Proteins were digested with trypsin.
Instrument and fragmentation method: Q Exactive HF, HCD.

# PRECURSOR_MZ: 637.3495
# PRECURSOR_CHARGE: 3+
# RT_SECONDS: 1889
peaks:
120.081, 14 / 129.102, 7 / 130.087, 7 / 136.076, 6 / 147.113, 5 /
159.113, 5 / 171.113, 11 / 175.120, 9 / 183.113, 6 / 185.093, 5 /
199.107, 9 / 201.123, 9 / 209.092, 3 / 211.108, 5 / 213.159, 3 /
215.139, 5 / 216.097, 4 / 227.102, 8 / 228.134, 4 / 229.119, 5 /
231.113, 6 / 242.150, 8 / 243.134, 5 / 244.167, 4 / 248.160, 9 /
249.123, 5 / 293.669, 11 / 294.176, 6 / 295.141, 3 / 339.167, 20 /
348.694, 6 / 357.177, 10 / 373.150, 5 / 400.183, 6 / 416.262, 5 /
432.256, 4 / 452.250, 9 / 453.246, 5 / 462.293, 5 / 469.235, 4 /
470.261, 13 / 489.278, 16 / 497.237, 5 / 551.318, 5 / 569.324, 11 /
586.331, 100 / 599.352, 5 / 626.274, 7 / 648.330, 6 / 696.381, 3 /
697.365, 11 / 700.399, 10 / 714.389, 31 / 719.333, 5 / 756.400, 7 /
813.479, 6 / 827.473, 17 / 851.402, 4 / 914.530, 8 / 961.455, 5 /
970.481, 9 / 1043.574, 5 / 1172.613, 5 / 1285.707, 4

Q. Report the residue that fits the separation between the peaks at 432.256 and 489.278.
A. Here the gap is 57.022, a match for glycine (G) with its residue mass of 57.021.

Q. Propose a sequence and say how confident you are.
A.
  EVQLVETGGGLIQPGGSLR (confidence 99%)

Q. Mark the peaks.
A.
y1	175.120
y4	432.256
y5	489.278
y6	586.331
y6^2	293.669
y7	714.389
y8	827.473
b2	229.119
b3	357.177
b4	470.261
b5	569.324
b10	970.481
y7-18	696.381
y7-17	697.365
y7-18^2	348.694
b2-18	211.108
b3-18	339.167
b4-18	452.250
b5-18	551.318
a2	201.123
GL internal	171.113
LV internal	213.159
TGG internal	216.097
VQ internal	228.134
QL internal	242.150